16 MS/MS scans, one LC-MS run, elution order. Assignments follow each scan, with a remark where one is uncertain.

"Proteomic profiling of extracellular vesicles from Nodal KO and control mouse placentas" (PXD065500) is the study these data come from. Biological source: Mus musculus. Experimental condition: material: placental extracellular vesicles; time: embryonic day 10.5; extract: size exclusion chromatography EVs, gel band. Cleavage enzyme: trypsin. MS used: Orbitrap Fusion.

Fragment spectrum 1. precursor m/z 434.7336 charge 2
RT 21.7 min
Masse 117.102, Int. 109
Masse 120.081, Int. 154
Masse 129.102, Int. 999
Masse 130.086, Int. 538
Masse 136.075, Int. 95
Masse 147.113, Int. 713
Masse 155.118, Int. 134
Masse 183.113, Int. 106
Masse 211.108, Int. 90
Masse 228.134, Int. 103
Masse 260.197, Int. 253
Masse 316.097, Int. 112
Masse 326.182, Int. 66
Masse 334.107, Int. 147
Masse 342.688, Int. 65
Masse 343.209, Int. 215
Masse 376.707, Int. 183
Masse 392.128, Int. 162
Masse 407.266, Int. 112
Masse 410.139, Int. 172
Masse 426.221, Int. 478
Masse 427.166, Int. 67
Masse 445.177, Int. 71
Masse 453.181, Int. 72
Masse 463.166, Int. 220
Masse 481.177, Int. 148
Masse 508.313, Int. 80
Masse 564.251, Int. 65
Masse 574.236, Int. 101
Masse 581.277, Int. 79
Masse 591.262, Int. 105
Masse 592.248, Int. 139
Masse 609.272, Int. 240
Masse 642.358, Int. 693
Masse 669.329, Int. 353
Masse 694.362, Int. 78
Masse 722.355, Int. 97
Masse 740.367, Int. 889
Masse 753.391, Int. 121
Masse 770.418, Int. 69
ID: KAC[+58.0055]TFIK (probable)
From protein: Dolichyl-diphosphooligosaccharide--protein glycosyltransferase subunit 2 (Rpn2, Q9DBG6); Taxon: Mus musculus; Observed mass: 867.453 Da
Marked peaks: 129.102 [y1-H2O], 740.367 [y6], 147.113 [y1], 130.086 [y1-NH3], 426.221 [precursor-NH3(2+)], 669.329 [y5], 260.197 [y2], 609.272 [b5], 410.139 [C[+58.0055]TF internal], 392.128 [C[+58.0055]TF-H2O internal], 120.081 [imm(F)], 481.177 [AC[+58.0055]TF internal], 334.107 [AC[+58.0055]T internal], 592.248 [b5-NH3], 316.097 [AC[+58.0055]T-H2O internal], 407.266 [y3], 183.113 [b2-NH3], 591.262 [b5-H2O], 722.355 [b6], 508.313 [y4], 581.277 [a5], 694.362 [a6], 445.177 [b4-NH3]

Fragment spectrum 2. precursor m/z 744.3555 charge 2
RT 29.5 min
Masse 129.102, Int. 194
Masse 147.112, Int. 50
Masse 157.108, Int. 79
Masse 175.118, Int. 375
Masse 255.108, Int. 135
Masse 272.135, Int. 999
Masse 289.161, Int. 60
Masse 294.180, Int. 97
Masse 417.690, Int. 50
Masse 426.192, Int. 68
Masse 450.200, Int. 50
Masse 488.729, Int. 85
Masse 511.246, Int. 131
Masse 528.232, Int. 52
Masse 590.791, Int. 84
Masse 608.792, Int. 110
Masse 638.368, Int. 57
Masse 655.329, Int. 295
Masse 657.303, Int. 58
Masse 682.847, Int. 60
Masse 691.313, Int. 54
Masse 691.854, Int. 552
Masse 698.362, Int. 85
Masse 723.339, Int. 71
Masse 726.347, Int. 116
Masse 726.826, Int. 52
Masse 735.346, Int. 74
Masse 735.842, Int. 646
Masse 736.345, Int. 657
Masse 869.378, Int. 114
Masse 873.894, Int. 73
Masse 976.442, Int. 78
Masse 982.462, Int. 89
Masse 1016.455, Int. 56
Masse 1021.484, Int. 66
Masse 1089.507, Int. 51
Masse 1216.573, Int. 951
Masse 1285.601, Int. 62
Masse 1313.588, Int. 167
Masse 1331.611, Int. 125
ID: RDPHLAC[+58.0055]VAYER (probable)
Observed mass: 1486.696 Da
Marked peaks: 272.135 [b2], 1216.573 [y10], 736.345 [precursor-NH3(2+) iso1], 735.842 [precursor-NH3(2+)], 175.118 [y1], 1313.588 [b11], 255.108 [b2-NH3], 511.246 [b9(2+)], 1331.611 [y11], 869.378 [y7], 608.792 [y10(2+)], 982.462 [y8], 157.108 [y1-H2O], 735.346 [precursor-H2O(2+)], 426.192 [b7(2+)], 1021.484 [b9], 1285.601 [a11], 657.303 [b11(2+)], 450.200 [y3-NH3]

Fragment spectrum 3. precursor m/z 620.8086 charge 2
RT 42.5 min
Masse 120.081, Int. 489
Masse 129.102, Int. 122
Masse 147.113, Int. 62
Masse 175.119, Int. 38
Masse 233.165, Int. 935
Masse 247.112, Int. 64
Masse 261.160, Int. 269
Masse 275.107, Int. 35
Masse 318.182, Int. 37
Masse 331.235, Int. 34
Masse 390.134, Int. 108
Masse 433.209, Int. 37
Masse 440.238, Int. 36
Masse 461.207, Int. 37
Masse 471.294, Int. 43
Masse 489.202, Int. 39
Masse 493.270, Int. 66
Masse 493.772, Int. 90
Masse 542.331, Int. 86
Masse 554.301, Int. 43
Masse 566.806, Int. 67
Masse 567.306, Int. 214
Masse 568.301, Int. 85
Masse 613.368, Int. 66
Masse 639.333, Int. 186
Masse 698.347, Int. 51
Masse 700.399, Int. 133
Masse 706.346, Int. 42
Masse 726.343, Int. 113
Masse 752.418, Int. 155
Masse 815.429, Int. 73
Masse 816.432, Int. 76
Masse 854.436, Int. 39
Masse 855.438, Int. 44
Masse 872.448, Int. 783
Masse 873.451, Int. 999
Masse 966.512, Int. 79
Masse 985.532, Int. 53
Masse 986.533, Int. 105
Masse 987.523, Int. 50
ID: LC[+58.0055]DVLAQAGHR (probable)
From protein: Sulfite oxidase, mitochondrial (Suox, Q8R086); Taxon: Mus musculus; Observed mass: 1239.603 Da
Marked peaks: 639.333 [y6], 752.418 [y7], 390.134 [b3], 568.301 [y5], 966.512 [y9], 247.112 [a2], 489.202 [b4], 175.119 [y1], 461.207 [a4], 440.238 [y4], 275.107 [b2]

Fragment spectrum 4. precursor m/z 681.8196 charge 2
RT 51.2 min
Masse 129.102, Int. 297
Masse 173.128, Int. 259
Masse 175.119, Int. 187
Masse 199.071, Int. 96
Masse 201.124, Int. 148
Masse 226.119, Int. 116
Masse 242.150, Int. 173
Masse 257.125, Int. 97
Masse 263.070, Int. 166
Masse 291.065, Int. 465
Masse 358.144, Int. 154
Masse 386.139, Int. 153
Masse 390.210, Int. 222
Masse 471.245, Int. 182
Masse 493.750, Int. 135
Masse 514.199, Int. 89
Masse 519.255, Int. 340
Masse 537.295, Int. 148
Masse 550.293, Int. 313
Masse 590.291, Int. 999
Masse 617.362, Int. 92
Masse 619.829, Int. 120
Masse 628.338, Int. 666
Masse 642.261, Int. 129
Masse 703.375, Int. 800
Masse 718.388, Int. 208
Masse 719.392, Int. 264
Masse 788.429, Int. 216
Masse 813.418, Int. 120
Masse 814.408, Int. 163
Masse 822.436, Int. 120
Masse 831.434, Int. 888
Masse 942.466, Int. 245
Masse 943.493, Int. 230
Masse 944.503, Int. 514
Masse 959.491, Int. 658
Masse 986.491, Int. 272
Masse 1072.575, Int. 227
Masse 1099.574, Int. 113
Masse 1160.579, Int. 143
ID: EC[+58.0055]IQQLAENTR (probable)
Observed mass: 1361.625 Da
Marked peaks: 590.291 [y5], 831.434 [y7], 703.375 [y6], 959.491 [y8], 291.065 [b2], 519.255 [y4], 942.466 [y8-NH3], 1072.575 [y9], 390.210 [y3], 175.119 [y1], 471.245 [y8-H2O(2+)], 242.150 [IQ internal], 263.070 [a2], 814.408 [y7-NH3], 386.139 [b3-H2O], 642.261 [b5-H2O], 813.418 [y7-H2O], 257.125 [QQ internal], 514.199 [b4-H2O]

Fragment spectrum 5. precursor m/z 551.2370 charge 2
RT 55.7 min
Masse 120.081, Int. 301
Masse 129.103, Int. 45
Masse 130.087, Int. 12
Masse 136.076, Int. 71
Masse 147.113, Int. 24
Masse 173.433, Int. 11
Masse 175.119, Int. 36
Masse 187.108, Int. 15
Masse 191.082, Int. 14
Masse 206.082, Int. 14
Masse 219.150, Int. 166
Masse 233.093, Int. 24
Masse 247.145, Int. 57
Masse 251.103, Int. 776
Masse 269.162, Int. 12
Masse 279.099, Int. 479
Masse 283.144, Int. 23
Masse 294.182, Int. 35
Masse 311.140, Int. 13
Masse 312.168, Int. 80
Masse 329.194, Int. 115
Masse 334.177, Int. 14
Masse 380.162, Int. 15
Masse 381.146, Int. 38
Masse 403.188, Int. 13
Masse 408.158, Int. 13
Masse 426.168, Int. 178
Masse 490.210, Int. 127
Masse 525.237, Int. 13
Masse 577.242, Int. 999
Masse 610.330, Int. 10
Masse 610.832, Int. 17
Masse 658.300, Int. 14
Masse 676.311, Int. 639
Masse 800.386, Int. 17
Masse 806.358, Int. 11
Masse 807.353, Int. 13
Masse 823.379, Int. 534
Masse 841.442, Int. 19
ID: DYFVSC[+58.0055]PGR (probable)
Observed mass: 1100.459 Da
Marked peaks: 577.242 [y5], 251.103 [a2], 676.311 [y6], 823.379 [y7], 279.099 [b2], 120.081 [imm(F)], 426.168 [b3], 219.150 [FV-CO internal], 490.210 [y4], 329.194 [y3], 312.168 [y3-NH3], 136.076 [imm(Y)], 247.145 [FV internal], 175.119 [y1], 283.144 [YF-CO internal], 187.108 [VS internal], 334.177 [FVS internal], 658.300 [y6-H2O], 311.140 [YF internal], 525.237 [b4], 408.158 [b3-H2O], 403.188 [y7-H2O(2+)], 806.358 [y7-NH3]

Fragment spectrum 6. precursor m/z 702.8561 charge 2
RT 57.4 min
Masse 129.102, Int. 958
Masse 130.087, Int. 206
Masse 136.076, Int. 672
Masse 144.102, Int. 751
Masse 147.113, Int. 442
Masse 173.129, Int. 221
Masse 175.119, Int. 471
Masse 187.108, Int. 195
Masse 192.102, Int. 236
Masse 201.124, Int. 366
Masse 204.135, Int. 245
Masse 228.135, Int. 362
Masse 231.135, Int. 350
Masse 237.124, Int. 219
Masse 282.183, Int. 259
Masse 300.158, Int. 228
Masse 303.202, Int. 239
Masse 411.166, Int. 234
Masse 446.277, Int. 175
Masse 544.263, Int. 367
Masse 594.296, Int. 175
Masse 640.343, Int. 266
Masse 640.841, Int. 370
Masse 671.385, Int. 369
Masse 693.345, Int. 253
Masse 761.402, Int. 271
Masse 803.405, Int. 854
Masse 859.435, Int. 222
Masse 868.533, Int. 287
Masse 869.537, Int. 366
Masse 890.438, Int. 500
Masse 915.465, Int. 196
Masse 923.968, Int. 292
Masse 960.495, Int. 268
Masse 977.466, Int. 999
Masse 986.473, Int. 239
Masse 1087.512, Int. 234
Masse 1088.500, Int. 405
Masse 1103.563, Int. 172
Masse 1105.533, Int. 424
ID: LSVQSSPEC[+58.0055]IVGK (probable)
From protein: Coagulation factor XIII A chain (F13a1, Q8BH61); Taxon: Mus musculus; Observed mass: 1403.698 Da
Marked peaks: 977.466 [y9], 129.102 [y1-H2O], 803.405 [y7], 890.438 [y8], 147.113 [y1], 1105.533 [y10], 1088.500 [y10-NH3], 544.263 [y10-H2O(2+)], 201.124 [b2], 228.135 [VQ internal], 282.183 [b3-H2O], 204.135 [y2], 303.202 [y3], 1087.512 [y10-H2O], 173.129 [a2], 130.087 [y1-NH3], 187.108 [y2-NH3], 594.296 [y11-NH3(2+)]

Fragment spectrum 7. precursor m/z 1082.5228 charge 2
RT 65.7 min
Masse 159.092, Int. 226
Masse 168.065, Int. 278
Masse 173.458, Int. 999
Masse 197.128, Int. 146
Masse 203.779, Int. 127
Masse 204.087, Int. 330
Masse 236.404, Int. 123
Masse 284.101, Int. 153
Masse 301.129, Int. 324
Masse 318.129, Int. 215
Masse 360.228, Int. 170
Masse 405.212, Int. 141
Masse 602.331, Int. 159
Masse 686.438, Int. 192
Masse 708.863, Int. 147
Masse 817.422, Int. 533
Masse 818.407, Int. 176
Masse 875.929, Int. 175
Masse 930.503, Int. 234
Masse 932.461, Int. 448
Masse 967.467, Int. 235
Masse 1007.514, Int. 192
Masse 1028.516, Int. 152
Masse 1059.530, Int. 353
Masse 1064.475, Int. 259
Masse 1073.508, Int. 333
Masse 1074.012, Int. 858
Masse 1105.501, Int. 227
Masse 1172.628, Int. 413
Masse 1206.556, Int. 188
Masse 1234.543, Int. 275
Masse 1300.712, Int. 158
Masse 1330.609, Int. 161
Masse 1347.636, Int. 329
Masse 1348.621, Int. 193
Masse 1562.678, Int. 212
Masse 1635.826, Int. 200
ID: WNIDSSC[+58.0055]KLELSQNQNVK (probable)
From protein: Transferrin receptor protein 1 (Tfrc, Q62351); Taxon: Mus musculus; Observed mass: 2163.031 Da
Marked peaks: 1074.012 [precursor-NH3(2+)], 817.422 [y7], 932.461 [y16(2+)], 1172.628 [y10], 1059.530 [y9], 1073.508 [precursor-H2O(2+)], 1347.636 [b11], 301.129 [b2], 1234.543 [b10], 930.503 [y8], 1105.501 [b9], 159.092 [imm(W)], 1562.678 [b13], 1635.826 [y14], 1348.621 [b11 iso1], 1206.556 [a10], 818.407 [y14(2+)], 875.929 [y15(2+)], 360.228 [y3], 1330.609 [b11-NH3], 602.331 [y5], 1300.712 [y11], 284.101 [b2-NH3]

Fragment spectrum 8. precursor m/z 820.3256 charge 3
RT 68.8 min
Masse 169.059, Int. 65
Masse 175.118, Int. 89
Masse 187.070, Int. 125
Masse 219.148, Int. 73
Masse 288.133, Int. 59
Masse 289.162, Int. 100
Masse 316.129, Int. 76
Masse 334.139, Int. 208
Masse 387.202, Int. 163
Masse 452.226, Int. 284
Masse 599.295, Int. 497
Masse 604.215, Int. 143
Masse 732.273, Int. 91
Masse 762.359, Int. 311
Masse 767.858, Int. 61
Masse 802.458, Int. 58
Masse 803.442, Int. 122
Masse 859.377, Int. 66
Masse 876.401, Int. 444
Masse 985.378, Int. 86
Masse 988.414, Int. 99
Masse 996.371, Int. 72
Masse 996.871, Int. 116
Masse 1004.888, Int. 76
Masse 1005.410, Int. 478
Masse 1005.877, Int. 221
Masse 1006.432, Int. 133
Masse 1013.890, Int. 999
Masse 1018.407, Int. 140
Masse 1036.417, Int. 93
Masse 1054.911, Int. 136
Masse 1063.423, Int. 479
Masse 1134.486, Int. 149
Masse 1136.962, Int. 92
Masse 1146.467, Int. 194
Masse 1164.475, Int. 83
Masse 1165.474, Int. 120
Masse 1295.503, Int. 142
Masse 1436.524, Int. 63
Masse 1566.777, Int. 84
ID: EGFVGNRC[+58.0055]DQC[+58.0055]EENYFYNR (probable)
From protein: Laminin subunit gamma-1 (Lamc1, P02468); Taxon: Mus musculus; Observed mass: 2457.955 Da
Marked peaks: 1013.890 [y15(2+)], 599.295 [y4], 1063.423 [y16(2+)], 876.401 [y6], 762.359 [y5], 452.226 [y3], 334.139 [b3], 1146.467 [b10-H2O], 1134.486 [y8], 1295.503 [y9], 1018.407 [b9-H2O], 1054.911 [y16-NH3(2+)], 187.070 [b2], 1165.474 [y18(2+)], 289.162 [y2], 988.414 [y7-NH3], 1036.417 [b9], 1136.962 [y17(2+)], 175.118 [y1], 985.378 [y14(2+)], 1164.475 [b10], 316.129 [b3-H2O], 1004.888 [y15-H2O(2+)], 859.377 [y6-NH3], 169.059 [b2-H2O], 1436.524 [b12-H2O]

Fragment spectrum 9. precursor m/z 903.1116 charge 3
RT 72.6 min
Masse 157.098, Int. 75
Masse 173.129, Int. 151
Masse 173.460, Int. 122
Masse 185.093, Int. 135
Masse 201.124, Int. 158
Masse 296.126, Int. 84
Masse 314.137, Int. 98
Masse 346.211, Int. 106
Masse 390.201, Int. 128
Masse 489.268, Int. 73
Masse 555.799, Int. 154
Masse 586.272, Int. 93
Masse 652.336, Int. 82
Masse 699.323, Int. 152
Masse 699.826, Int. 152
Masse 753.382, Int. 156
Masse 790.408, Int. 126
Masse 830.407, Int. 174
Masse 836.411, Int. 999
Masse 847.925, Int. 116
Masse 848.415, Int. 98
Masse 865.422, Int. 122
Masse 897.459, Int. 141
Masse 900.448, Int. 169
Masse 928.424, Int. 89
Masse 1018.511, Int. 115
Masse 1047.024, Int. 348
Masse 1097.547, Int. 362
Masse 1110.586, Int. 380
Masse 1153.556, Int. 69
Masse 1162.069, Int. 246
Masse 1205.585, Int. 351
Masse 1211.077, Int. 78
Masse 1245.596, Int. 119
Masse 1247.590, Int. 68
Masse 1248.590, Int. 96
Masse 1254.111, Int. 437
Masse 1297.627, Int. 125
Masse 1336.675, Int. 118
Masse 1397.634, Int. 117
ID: ISPSETGNQVDRSPEPLFTYVNEK (confident)
Chemical formula: C118H183N31O42; Precursor error: -0.3 ppm; From protein: Uridylate-specific endoribonuclease (Endou, Q3V188); Taxon: Mus musculus; Observed mass: 2706.313 Da
Marked peaks: 836.411 [y22(3+)], 1254.111 [y22(2+)], 1110.586 [y9], 1097.547 [y19(2+)], 1205.585 [y21(2+)], 1047.024 [y18(2+)], 1162.069 [y20(2+)], 900.448 [y7], 201.124 [b2], 753.382 [y6], 555.799 [y9(2+)], 173.129 [a2], 897.459 [y15(2+)], 185.093 [SP internal], 390.201 [y3], 790.408 [y13(2+)], 1297.627 [y23(2+)], 865.422 [y23(3+)], 1245.596 [y22-NH3(2+)], 1336.675 [y11], 1018.511 [y17(2+)], 314.137 [PSE internal], 296.126 [PSE-H2O internal], 652.336 [y5], 157.098 [SP-CO internal], 489.268 [y4], 1153.556 [y20-NH3(2+)]

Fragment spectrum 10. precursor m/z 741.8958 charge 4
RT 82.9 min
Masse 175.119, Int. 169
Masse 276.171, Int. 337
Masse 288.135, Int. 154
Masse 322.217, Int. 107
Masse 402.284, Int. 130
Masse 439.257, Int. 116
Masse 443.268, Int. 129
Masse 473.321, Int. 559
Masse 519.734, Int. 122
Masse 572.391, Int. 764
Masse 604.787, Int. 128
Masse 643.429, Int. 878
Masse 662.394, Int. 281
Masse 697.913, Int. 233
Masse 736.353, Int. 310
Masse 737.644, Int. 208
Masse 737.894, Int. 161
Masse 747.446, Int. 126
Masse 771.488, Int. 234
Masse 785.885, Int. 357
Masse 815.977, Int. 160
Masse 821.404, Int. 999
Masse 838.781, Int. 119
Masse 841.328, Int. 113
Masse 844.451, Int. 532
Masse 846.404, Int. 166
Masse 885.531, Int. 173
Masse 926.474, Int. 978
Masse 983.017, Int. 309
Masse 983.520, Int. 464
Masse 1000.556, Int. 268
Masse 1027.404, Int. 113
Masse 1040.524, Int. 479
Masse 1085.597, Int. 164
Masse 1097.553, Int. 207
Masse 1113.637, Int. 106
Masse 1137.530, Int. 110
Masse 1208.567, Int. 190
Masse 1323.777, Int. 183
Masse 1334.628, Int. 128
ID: ASFKPAEDLC[+58.0055]TLHVAPILDNQAVAVKR (probable)
From protein: Podocalyxin (Podxl, Q9R0M4); Taxon: Mus musculus; Observed mass: 2963.554 Da
Marked peaks: 821.404 [b15(2+)], 926.474 [b17(2+)], 643.429 [y6], 572.391 [y5], 473.321 [y4], 844.451 [y23(3+)], 1040.524 [b19(2+)], 983.520 [b18(2+) iso1], 785.885 [b14(2+)], 276.171 [FK internal], 736.353 [b13(2+)], 983.017 [b18(2+)], 662.394 [y12(2+)], 1000.556 [y9], 771.488 [y7], 697.913 [y13(2+)], 737.644 [precursor-NH3(4+)], 1097.553 [b20(2+)], 1323.777 [y12], 885.531 [y8], 175.119 [y1], 846.404 [b8], 737.894 [precursor-NH3(4+) iso1], 815.977 [y15(2+)], 288.135 [b3-H2O], 402.284 [y3], 443.268 [y8(2+)], 1334.628 [b12], 747.446 [y14(2+)], 439.257 [PILD internal], 322.217 [y6(2+)], 1113.637 [y10]

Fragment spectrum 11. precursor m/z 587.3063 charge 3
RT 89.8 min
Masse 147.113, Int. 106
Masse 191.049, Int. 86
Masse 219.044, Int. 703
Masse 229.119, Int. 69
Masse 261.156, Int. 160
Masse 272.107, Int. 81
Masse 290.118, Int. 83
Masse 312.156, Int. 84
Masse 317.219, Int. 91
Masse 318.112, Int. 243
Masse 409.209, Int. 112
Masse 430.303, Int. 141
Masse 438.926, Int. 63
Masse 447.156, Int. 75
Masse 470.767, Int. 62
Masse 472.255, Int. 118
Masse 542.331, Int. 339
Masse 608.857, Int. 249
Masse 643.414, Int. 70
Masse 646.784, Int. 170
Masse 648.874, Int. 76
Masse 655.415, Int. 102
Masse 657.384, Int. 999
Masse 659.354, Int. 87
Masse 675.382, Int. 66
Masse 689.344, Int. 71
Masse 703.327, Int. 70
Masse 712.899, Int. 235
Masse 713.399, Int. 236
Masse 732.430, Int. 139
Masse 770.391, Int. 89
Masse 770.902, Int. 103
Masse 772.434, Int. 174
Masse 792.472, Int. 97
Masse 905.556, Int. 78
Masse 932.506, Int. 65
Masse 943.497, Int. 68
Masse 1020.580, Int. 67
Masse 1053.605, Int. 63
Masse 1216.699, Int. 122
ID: C[+58.0055]GVEPPVDIHLPALNK (probable)
From protein: Alpha-1B-glycoprotein (A1bg, Q19LI2); Taxon: Mus musculus; Observed mass: 1758.897 Da
Marked peaks: 657.384 [y12(2+)], 219.044 [b2], 542.331 [y5], 608.857 [y11(2+)], 318.112 [b3], 713.399 [y13-H2O(2+) iso1], 712.899 [y13-H2O(2+)], 261.156 [y2], 1216.699 [y11], 409.209 [PPVD internal], 147.113 [y1], 655.415 [y6], 792.472 [y7], 659.354 [PPVDIH internal], 191.049 [a2], 312.156 [PVD internal], 290.118 [a3], 905.556 [y8], 648.874 [y12-NH3(2+)], 447.156 [b4], 229.119 [VE internal], 1020.580 [y9], 675.382 [PVDIHL internal]

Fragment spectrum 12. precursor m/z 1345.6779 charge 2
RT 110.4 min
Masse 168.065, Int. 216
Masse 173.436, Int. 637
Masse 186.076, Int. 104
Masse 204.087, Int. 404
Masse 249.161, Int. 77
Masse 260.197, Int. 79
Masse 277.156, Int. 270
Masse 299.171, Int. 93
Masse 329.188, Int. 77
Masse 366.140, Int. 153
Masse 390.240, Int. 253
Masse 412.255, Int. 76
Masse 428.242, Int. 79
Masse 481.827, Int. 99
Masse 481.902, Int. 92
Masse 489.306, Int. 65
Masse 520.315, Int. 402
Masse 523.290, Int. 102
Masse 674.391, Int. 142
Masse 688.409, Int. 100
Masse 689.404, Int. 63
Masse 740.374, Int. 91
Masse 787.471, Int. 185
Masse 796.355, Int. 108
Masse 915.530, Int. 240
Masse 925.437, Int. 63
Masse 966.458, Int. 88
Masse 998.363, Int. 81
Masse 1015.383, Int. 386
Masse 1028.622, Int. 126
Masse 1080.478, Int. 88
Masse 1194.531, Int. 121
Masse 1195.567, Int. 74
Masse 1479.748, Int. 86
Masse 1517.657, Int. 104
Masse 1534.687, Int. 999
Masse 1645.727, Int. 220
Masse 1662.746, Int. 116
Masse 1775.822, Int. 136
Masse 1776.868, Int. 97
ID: IYIVQGLQLQPQDNNGLC[+58.0055]DPYIK (probable)
From protein: Myoferlin (Myof, Q69ZN7); Taxon: Mus musculus; Observed mass: 2689.341 Da
Marked peaks: 1534.687 [y13], 520.315 [y4], 277.156 [b2], 390.240 [b3], 915.530 [b8], 1645.727 [y14-NH3], 787.471 [b7], 674.391 [b6], 1775.822 [y15], 1028.622 [b9], 1194.531 [y10], 1662.746 [y14], 796.355 [y6], 1517.657 [y13-NH3], 299.171 [QGL internal], 966.458 [y8], 260.197 [y2], 249.161 [a2], 412.255 [GLQL internal], 489.306 [b4]

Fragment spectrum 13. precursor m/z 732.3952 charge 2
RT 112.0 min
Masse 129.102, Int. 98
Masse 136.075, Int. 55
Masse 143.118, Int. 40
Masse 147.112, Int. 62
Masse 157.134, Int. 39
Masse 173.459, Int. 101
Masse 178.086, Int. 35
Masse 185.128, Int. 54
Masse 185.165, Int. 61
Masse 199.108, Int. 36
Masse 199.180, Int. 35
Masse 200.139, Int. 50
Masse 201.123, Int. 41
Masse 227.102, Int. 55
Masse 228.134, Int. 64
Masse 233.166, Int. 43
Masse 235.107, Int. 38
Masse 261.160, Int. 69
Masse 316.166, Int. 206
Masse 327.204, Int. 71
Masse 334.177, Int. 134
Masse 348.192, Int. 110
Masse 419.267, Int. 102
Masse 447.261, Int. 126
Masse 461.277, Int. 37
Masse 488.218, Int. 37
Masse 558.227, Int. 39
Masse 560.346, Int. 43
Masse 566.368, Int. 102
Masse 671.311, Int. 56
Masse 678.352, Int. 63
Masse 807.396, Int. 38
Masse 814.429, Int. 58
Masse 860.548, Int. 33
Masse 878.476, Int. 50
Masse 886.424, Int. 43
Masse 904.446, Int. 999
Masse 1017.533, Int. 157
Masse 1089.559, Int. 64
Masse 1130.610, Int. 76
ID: VSFLIPEC[+58.0055]GLLSK (probable)
From protein: Ribonuclease P protein subunit p40 (Rpp40, Q8R1F9); Taxon: Mus musculus; Observed mass: 1462.776 Da
Marked peaks: 904.446 [y8], 316.166 [b3-H2O], 1017.533 [y9], 334.177 [b3], 447.261 [b4], 348.192 [SFL internal], 419.267 [a4], 129.102 [y1-H2O], 1130.610 [y10], 261.160 [FL internal], 678.352 [y6], 147.112 [y1], 671.311 [PEC[+58.0055]GLL internal], 227.102 [PE internal], 560.346 [b5], 233.166 [FL-CO internal], 201.123 [LS internal], 558.227 [PEC[+58.0055]GL internal], 807.396 [y7], 235.107 [SF internal], 461.277 [SFLI internal], 199.108 [PE-CO internal]

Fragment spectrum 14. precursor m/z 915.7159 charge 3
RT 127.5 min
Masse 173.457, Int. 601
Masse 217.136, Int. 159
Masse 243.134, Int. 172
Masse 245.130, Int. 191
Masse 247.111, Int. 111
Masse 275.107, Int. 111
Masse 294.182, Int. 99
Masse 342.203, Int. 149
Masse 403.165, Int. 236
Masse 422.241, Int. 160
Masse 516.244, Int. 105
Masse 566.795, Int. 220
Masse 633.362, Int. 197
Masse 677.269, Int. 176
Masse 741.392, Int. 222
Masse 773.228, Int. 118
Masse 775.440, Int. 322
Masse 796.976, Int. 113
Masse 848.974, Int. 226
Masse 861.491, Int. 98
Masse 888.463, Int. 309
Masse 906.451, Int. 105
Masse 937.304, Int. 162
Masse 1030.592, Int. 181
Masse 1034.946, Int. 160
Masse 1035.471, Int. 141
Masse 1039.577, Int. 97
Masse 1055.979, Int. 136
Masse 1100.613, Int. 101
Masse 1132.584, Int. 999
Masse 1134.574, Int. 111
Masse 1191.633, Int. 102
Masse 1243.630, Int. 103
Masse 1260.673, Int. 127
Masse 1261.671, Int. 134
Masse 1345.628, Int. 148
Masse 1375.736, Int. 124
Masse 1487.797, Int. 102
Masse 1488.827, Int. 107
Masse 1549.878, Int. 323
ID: LC[+58.0055]QLC[+58.0055]PGC[+58.0055]GC[+58.0055]SSTQPFFGYVGAFK (probable)
Observed mass: 2744.126 Da
Marked peaks: 1132.584 [y10], 888.463 [y8], 403.165 [b3], 741.392 [y7], 566.795 [y10(2+)], 245.130 [PF internal], 677.269 [b5], 1034.946 [y19(2+)], 422.241 [y4], 217.136 [PF-CO internal], 275.107 [b2], 247.111 [a2], 516.244 [b4], 1243.630 [y11-NH3], 294.182 [y2]

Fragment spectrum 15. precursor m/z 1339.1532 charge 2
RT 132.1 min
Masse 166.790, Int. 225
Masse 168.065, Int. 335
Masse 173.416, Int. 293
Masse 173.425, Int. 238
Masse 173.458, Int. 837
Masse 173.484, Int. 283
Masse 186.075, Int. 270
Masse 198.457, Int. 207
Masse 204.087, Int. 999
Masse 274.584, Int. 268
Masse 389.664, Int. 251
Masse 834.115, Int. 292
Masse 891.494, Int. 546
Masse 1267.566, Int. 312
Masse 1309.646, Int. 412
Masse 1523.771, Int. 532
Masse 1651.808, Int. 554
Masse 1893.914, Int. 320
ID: AVENPTATEIQDVC[+58.0055]SAVGLNAFLEK (possible)
Observed mass: 2676.292 Da
Marked peaks: 1651.808 [y15], 891.494 [y8], 1523.771 [y14], 1309.646 [y12], 1893.914 [y17]

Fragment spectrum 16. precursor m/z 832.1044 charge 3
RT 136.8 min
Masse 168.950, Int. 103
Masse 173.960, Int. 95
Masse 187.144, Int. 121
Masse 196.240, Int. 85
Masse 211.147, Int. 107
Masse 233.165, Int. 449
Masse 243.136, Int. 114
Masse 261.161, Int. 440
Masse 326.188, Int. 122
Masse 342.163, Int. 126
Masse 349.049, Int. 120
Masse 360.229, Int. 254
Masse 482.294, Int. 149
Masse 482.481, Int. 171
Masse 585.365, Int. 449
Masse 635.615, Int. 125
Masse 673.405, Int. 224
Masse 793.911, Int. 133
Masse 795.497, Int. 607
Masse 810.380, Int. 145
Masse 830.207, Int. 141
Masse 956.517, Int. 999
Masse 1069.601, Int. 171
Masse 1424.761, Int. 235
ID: FIVVEGLYMNTGTIC[+58.0055]PLPELVK (probable)
From protein: Serine palmitoyltransferase 1 (Sptlc1, O35704); Taxon: Mus musculus; Observed mass: 2493.291 Da
Marked peaks: 956.517 [y8], 795.497 [y7], 585.365 [y5], 233.165 [a2], 261.161 [b2], 360.229 [b3], 1424.761 [y13-H2O], 1069.601 [y9], 243.136 [EL internal], 211.147 [PL internal]